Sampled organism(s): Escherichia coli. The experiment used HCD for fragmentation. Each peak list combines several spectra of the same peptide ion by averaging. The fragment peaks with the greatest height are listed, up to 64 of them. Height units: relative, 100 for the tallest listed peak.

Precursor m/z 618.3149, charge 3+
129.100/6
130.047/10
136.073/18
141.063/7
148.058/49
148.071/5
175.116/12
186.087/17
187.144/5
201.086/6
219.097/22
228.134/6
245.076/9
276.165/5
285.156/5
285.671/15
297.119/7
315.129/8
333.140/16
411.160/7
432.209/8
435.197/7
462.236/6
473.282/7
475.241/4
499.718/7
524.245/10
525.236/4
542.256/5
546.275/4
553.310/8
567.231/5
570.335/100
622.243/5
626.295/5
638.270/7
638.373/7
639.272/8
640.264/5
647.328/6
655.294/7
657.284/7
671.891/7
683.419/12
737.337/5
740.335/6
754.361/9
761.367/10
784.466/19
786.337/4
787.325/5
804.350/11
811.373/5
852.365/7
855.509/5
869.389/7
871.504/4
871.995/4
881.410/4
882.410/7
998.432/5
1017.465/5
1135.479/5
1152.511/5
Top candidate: QNHGFAVDEATLPANLR (99%)
Theoretical neutral mass: 1851.9228 Da | Explained intensity: 50% | From protein: Carbamoyl phosphate synthase small chain (carA, P0A6F1) | Protein's organism: Escherichia coli | Order not fixed by the main ion series: Q1-G4, F5-A6, A14-L16
Explained peaks: 175.116 is y1 | 186.087 is internal-AN | 201.086 is internal-EA | 219.097 is b4^2+ | 228.134 is internal-NL | 245.076 is internal-DE | 285.671 is y5^2+ | 435.197 is b8^2+ | 473.282 is y4 | 499.718 is b9^2+ | 553.310 is y5-NH3 | 567.231 is b5-NH3 | 570.335 is y5 | 638.270 is b6-NH3 | 655.294 is b6 | 683.419 is y6 | 737.337 is b7-NH3 | 754.361 is b7 | 784.466 is y7 | 852.365 is b8-NH3 | 855.509 is y8 | 869.389 is b8 | 998.432 is b9 | 1152.511 is b11-H2O